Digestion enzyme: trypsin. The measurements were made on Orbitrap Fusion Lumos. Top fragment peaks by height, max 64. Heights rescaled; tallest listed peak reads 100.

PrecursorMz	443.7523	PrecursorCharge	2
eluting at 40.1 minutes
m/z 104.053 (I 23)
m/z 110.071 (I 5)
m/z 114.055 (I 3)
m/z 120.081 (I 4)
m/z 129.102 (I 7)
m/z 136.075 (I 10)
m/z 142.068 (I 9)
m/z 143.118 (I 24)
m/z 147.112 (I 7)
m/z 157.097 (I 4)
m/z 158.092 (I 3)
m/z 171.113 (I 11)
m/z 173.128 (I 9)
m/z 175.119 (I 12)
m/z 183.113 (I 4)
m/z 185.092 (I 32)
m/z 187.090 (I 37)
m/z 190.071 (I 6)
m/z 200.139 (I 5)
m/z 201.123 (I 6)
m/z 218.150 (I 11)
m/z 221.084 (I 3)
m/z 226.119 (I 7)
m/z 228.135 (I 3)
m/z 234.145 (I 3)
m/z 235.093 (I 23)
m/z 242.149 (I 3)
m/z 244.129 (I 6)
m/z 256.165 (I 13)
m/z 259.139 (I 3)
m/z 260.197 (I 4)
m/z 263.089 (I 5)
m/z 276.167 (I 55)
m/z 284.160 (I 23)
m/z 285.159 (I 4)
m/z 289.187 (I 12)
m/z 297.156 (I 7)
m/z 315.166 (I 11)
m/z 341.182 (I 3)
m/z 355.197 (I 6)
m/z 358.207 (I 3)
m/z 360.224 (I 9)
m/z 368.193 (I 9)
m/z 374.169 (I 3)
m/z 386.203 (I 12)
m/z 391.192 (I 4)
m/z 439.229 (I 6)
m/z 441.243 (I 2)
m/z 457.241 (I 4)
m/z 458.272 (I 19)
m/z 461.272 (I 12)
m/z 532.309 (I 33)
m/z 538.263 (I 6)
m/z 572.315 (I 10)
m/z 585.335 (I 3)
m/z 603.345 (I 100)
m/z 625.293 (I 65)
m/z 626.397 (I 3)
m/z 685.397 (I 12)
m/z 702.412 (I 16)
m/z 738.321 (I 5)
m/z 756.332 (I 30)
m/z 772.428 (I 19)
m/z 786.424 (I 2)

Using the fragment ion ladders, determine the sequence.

The precursor appears at m/z 443.7523 with charge 2+; its neutral mass is 885.490 Da.

y series, read from the C-terminus, beginning at water plus a proton (19.018):
y1 147.112: +128.094 = K
y2 218.150: +71.038 = A
y3 289.187: +71.037 = A
y4 360.224: +71.037 = A
y5 461.272: +101.048 = T
y6 532.309: +71.037 = A
y7 603.345: +71.036 = A
y8 702.412: +99.067 = V
Going from the last y ion to the whole peptide (MH+): 184.09 = tentatively P + S, order unknown

Starting from a proton (1.007), the b series reads from the N-terminus:
b1 114.055: +113.048 = A with the terminal +42.01
b2 185.092: +71.037 = A
b3 284.160: +99.068 = V
b4 355.197: +71.037 = A

The peptide comes out as (ac)-AAVAATAAAK, calculated mass 885.492 Da.

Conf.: very high, 99%
Peak identities: 114.055 b1; 129.102 y1-H2O; 147.112 y1; 157.097 a2; 185.092 b2; 200.139 y2-H2O; 201.123 y2-NH3; 218.150 y2; 226.119 internal AAT-H2O; 242.149 internal AVA; 244.129 internal AAT; 256.165 a3; 284.160 b3; 289.187 y3; 315.166 internal AATA; 355.197 b4; 360.224 y4; 461.272 y5; 532.309 y6; 585.335 y7-H2O; 603.345 y7; 702.412 y8
Likely also present: MMSFDTR (2+, m/z 444.19): 175.119 y1; 263.089 b2; 276.167 y2; 391.192 y3; 538.263 y4; 625.293 y5; 756.332 y6